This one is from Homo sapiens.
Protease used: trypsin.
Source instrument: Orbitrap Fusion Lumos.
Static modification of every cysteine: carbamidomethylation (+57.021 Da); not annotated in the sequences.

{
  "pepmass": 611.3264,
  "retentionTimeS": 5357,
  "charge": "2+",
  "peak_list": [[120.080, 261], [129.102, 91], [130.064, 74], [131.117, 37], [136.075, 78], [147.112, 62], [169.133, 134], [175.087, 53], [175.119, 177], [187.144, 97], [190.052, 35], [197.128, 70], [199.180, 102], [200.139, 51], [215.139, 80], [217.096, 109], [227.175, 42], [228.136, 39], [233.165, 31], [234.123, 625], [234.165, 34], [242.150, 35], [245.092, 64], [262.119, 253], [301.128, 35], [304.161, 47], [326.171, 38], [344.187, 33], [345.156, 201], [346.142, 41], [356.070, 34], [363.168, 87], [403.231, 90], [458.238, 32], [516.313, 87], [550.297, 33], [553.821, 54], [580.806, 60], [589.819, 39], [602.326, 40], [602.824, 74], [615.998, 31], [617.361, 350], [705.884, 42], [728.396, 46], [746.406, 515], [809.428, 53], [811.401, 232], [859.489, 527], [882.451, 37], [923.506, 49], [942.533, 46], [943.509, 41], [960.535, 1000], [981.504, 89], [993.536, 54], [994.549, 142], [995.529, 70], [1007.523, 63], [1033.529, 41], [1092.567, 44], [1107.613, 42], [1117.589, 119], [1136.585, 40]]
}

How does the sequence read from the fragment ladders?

The precursor has m/z 611.3264 and charge 2+, which gives a neutral mass of 1220.638 Da.

y series, C-terminal end first, starting from the mass of water plus a proton (19.018):
y1 175.119: +156.101 = R
y2 304.161: +129.042 = E
y3 403.231: +99.070 = V
y4 516.313: +113.082 = L/I
y5 617.361: +101.048 = T
y6 746.406: +129.045 = E
y7 859.489: +113.083 = L/I
y8 960.535: +101.046 = T
y9 1107.613: +147.078 = F
Delta (MH+ - last y): 114.03 = N

b ions in order from the N-terminus, measured from a proton (1.007):
b2 262.119: +261.112 = a gap consistent with F + N
b3 363.168: +101.049 = T

Match: NFTLETIVER, calculated mass 1220.640 Da. These steps cannot tell L from I.

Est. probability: 99%
What each peak is:
mz,ion
120.080,imm F
175.119,y1+
187.144,TL-CO internal
197.128,TL-H2O internal
215.139,TL internal
234.123,a2+
245.092,b2-NH3+
262.119,b2+
304.161,y2+
345.156,b3-H2O+
346.142,b3-NH3+
363.168,b3+
403.231,y3+
458.238,b4-H2O+
516.313,y4+
602.326,precursor-H2O++
617.361,y5+
728.396,y6-H2O+
746.406,y6+
859.489,y7+
942.533,y8-H2O+
943.509,y8-NH3+
960.535,y8+
1107.613,y9+